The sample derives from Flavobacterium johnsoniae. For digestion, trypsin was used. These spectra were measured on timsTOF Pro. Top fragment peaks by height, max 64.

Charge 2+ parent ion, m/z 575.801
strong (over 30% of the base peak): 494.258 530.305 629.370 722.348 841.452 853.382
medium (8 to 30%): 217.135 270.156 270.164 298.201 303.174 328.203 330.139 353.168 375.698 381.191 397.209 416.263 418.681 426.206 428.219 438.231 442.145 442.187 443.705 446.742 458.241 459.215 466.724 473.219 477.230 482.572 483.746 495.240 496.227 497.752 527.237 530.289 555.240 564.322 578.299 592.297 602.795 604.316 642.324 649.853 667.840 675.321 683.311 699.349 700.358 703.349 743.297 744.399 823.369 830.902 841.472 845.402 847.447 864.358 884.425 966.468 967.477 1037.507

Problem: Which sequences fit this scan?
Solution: LAIMNNPSYK, probability 99%

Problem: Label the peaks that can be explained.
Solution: {"353.168": "y6-NH3²⁺", "397.209": "y3", "418.681": "y7-NH3²⁺", "473.219": "internal-IMNN", "477.230": "y4-NH3", "483.746": "y8²⁺", "494.258": "y4", "722.348": "y6", "853.382": "y7", "966.468": "y8", "967.477": "y8+i", "1037.507": "y9"}

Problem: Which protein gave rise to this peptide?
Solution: Starch-binding associating with outer membrane (SAMN05444388_102377, A0A1M5J402), residues 249 to 258 (shared; other genes: 1).

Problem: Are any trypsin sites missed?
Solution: No missed sites.

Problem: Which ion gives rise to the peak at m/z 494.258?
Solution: That's y4 at m/z 494.258, in other words the last 4 residues (PSYK), charge 1+.